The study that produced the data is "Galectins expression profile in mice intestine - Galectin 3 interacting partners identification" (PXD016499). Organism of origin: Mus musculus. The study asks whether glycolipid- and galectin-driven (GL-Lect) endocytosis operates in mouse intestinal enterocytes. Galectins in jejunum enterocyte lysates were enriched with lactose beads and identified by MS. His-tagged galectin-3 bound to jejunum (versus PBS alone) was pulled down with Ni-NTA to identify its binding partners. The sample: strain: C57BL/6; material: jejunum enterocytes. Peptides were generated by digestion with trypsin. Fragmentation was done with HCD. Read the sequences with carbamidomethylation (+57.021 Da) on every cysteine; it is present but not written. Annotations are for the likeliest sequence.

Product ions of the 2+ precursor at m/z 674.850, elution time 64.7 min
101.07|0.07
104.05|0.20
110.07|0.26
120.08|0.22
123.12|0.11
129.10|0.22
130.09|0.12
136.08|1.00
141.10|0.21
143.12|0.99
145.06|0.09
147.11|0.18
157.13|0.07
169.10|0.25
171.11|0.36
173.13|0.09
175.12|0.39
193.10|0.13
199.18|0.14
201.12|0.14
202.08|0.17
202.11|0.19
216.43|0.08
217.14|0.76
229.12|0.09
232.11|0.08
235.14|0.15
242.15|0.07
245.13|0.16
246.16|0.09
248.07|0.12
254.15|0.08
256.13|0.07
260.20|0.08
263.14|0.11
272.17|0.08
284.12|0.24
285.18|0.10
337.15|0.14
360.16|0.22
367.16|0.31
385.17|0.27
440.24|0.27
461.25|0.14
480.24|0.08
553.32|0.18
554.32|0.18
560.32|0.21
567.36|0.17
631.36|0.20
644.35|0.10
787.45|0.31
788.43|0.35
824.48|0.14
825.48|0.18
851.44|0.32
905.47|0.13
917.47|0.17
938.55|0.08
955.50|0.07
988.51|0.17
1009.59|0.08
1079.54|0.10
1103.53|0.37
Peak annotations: 175.12 -> y1 | 631.36 -> y5 | 851.44 -> y7 | 169.10 -> b2 | 284.12 -> b3 | 385.17 -> b4 | 567.36 -> y5-CH4SO | 787.45 -> y7-CH4SO | 367.16 -> b4-H2O | 480.24 -> b5-H2O | 141.10 -> a2 | 256.13 -> a3 | 104.05 -> immonium M | 136.08 -> immonium Y
Putative peptide: (+26)-AADTIGYPVM(ox)IR
ID confidence: 85%
Could also be: none
Modifications: an acetaldehyde adduct on the N-terminus and oxidation on M10
Cleavages seen: 6 of 11
Taxon: Mus musculus
Residues whose order the peaks leave open: A1-A2, G6-Y7, P8-I11